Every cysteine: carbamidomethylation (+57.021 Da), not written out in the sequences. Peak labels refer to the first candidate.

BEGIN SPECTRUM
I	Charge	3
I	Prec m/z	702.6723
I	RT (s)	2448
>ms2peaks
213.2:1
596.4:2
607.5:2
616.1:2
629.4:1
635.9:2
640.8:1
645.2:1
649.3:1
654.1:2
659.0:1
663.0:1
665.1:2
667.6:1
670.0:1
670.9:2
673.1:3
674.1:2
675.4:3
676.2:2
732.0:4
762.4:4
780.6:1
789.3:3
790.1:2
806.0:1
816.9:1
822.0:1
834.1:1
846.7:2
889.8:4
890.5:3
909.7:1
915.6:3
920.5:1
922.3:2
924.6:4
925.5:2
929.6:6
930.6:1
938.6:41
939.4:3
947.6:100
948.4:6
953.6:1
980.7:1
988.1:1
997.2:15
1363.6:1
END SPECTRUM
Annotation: y6 = 675.4, y7 +S = 762.4, y13^2 = 732.0, y14^2 +D = 789.3, y15^2 +N = 846.7, y16^2 +S = 889.8, y17^2 +S[+27.9949] = 947.6, y18^2 +V = 997.2, y17-18^2 = 938.6
Match: IVS[+27.9949]SNDVGHDEYSTQSLVK, moderate; alternatively IVSS[+27.9949]NDVGHDEYSTQSLVK, very low

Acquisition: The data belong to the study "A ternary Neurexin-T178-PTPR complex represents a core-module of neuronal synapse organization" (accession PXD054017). The study's record names Mus musculus and Rattus norvegicus. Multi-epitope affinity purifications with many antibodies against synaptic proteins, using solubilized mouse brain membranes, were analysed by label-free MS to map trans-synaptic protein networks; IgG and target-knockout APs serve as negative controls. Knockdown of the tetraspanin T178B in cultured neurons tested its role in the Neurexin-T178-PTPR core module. Experimental condition: material: brain membrane fraction; treatment: control IgG affinity purification; method: Orbitrap Elite, CID top10. Digestion was done with trypsin. The technique used to fragment the peptides was CID. The fragment scans are low resolution (about ±0.5 m/z).